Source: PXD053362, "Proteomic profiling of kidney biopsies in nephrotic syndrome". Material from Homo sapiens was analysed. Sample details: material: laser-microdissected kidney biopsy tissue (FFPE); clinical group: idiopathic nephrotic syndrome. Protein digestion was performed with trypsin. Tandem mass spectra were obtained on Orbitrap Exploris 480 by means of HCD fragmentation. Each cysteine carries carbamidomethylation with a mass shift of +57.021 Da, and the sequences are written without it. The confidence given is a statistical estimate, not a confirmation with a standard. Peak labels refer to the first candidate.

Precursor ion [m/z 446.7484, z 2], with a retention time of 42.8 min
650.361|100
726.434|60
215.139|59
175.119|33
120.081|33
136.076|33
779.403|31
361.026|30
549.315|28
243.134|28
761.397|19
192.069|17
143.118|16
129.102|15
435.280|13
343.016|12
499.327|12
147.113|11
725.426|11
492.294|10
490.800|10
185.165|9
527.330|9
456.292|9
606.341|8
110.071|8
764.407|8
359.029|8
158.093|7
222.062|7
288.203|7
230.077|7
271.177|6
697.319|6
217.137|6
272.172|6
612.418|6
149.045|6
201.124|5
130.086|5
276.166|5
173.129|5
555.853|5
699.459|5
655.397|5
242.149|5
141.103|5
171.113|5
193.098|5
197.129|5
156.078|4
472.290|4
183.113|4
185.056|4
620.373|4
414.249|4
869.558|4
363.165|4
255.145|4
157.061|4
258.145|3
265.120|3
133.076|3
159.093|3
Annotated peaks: 175.119 [y1+], 288.203 [y2+], 492.294 [y4+], 549.315 [y5+], 650.361 [y6+], 779.403 [y7+], 243.134 [b2+], 158.093 [y1-NH3+], 271.177 [y2-NH3+], 761.397 [y7-H2O+], 215.139 [a2+], 363.165 [TGGF internal], 120.081 [immonium F]
Proposed peptides:
  LETGGFIR [secure, 99%]
Mods: none
Molecular formula: C40H65N11O12
Calculated mass: 891.4814 Da
Precursor mass error: +0.9 ppm
Explained intensity: 45%
Protein match: Choline dehydrogenase, mitochondrial (CHDH, Q8NE62)
Location: 381-388
Specificity: one end was not made by the enzyme